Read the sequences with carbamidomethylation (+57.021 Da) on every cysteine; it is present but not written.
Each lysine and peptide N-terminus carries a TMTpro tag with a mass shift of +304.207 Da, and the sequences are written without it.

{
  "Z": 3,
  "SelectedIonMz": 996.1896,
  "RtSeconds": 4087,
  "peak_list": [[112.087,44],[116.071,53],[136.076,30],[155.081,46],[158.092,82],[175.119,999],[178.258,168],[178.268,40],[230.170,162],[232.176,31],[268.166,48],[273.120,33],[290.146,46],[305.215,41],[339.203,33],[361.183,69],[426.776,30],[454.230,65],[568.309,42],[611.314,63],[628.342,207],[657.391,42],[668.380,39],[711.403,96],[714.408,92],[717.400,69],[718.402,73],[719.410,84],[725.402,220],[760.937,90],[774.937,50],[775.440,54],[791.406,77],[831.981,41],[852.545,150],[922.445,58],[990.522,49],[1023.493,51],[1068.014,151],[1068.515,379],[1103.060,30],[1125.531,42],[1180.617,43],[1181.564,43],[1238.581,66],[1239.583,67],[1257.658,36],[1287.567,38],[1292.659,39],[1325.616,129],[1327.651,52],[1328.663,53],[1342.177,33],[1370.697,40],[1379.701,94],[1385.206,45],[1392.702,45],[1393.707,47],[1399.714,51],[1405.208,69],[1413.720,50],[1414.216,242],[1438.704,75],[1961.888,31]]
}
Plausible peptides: not identified
Neutral mass: 2985.547 Da

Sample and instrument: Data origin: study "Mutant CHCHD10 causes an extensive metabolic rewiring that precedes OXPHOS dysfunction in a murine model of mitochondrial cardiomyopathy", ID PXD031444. This sample is of Mus musculus origin. Recorded for this sample: material: heart. The proteins were cleaved with trypsin. The mass spectrometer used was Orbitrap Fusion Lumos, with HCD as the fragmentation method.